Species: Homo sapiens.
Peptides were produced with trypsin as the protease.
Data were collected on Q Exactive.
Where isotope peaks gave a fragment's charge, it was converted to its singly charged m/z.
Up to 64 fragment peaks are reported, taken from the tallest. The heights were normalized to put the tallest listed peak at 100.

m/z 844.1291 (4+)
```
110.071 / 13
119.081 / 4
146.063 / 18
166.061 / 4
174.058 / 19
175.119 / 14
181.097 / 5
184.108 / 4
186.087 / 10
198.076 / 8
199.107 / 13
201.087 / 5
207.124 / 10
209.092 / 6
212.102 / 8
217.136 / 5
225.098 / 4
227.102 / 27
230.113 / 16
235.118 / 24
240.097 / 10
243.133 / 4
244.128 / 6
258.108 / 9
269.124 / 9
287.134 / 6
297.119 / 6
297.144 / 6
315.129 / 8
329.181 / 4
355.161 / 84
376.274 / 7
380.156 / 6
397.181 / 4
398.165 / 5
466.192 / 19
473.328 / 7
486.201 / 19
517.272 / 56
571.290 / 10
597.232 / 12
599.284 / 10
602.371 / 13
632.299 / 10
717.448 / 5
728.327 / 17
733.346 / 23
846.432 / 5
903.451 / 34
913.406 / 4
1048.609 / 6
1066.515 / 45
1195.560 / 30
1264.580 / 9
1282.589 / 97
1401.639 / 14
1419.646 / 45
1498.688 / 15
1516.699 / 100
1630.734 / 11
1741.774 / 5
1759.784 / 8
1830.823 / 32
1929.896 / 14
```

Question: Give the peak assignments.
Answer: 110.071 is immonium H; 146.063 is a1; 174.058 is b1; 175.119 is y1; 184.108 is int. NP-28; 186.087 is int. GQ; 199.107 is int. EP-28; 201.087 is int. AE; 207.124 is int. PH-28; 209.092 is int. EP-18; 212.102 is int. NP; 225.098 is int. HS; 227.102 is int. EP; 230.113 is int. QT; 235.118 is int. PH; 240.097 is int. EQ-18; 243.133 is int. LE; 258.108 is int. EQ; 287.134 is y2-17; 297.119 is int. EGQ-18; 315.129 is int. EGQ; 329.181 is int. TQV; 355.161 is int. PEQ; 486.201 is int. PEQM; 517.272 is y4; 599.284 is int. PEQML; 632.299 is y5; 728.327 is int. PEQMLE; 733.346 is y6; 846.432 is y7; 903.451 is y8; 1066.515 is y9; 1195.560 is y10; 1264.580 is y11-18; 1282.589 is y11; 1401.639 is y12-18; 1419.646 is y12; 1498.688 is y13-18; 1516.699 is y13; 1630.734 is y14; 1741.774 is y15-18; 1759.784 is y15; 1830.823 is y16; 1929.896 is y17

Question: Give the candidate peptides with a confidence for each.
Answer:
#1 [Acetyl]-MEPEQMLEGQTQVAENPHSEYGLTDNVER, near certain, 99%

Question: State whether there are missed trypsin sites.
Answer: No, none.

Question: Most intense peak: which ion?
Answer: The peak at m/z 1516.699 is y13: the last 13 residues (PHSEYGLTDNVER), charge 1+.

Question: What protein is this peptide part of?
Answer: Protein dpy-30 homolog (DPY30, Q9C005), residues 1 to 29.

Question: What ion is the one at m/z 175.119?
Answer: The ion observed at m/z 175.119 is y1. It represents the last residue (R), charge 1+.